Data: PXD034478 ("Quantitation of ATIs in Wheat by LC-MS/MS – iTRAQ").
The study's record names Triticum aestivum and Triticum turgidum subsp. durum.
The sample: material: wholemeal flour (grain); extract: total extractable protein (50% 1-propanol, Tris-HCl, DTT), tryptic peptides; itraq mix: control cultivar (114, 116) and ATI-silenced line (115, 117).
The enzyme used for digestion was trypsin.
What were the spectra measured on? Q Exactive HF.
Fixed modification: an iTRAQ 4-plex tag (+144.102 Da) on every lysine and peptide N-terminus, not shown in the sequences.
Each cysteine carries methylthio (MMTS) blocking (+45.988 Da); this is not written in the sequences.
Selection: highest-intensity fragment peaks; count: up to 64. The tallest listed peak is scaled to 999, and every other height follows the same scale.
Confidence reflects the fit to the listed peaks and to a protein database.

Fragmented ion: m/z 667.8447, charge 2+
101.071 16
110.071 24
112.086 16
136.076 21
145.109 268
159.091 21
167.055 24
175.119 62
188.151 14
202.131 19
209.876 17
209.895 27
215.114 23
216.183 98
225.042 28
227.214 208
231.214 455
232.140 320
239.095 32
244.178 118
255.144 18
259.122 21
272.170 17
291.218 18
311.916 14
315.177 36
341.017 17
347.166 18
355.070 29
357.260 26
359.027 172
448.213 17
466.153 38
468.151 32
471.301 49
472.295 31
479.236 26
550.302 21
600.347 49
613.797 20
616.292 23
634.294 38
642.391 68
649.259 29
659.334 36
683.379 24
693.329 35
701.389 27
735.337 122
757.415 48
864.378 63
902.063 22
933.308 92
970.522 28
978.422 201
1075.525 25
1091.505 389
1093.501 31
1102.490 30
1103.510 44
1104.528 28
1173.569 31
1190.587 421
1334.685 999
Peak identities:
112.09	imm. R-NH3
145.11	cleaved tag
159.09	imm. W
175.12	y1
215.11	y2-NH3
216.18	a1
232.14	y2
244.18	b1
347.17	y3
357.26	b2
448.21	y4
471.30	b3
600.35	b4
634.29	y5
659.33	parent-NH3²⁺
683.38	b5-H2O
701.39	b5
735.34	y6
864.38	y7
970.52	b7-H2O
978.42	y8
1091.51	y9
1334.69	parent
Likeliest peptide: VLNETWTDGR
Assignment confidence: firm
Mods: only the fixed ones
Elemental formula: C55[13C]3H91N16[15N]O19
Calculated monoisotopic mass: 1333.6748 Da
Error: +0.0 ppm
Backbone bonds with an ion: 9 of 9
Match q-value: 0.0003
Precursor neutral mass: 1333.675 Da
Stretches of unproven order: none